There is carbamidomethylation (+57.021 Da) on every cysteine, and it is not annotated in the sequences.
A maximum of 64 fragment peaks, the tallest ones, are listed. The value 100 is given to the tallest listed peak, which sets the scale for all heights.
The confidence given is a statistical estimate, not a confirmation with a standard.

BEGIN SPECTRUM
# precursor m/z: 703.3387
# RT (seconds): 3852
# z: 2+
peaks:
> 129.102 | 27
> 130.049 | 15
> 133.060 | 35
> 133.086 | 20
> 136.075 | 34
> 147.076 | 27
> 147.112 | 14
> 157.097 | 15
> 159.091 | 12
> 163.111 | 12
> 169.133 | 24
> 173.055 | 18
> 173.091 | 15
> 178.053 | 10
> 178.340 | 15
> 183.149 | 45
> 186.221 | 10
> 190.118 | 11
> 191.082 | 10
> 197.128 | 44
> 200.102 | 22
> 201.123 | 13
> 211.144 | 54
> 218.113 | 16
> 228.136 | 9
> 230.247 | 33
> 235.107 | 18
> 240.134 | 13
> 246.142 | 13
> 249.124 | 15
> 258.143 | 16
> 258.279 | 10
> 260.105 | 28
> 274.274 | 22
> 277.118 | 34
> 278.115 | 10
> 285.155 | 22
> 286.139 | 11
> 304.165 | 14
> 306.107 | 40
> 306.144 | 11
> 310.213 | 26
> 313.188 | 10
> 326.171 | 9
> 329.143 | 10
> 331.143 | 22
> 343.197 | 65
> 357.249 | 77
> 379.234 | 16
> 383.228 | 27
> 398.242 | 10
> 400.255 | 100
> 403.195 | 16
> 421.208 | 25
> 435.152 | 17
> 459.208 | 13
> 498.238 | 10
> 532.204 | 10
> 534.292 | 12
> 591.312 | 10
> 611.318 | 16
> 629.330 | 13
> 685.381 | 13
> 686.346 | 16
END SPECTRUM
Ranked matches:
1. [Carbamyl]-DFEPVLSMTPLN, 40%
2. none of these, 60%
Neutral mass: 1404.663 Da
Assignments: {"133.060": "y1", "246.142": "y2", "343.197": "y3", "306.107": "b2", "435.152": "b3", "532.204": "b4", "228.136": "y2-18", "326.171": "y3-17", "278.115": "a2"}

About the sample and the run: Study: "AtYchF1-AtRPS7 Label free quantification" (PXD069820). The origin of the sample is Arabidopsis thaliana. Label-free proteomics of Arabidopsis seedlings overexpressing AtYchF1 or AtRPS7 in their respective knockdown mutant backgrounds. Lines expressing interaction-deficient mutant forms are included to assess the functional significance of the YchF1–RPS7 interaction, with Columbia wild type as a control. Conditions of this sample: material: whole seedlings; time: 11 days old. Proteolytic enzyme: trypsin. The peptide ions were fragmented by HCD; the mass spectrometer was Orbitrap Fusion Lumos.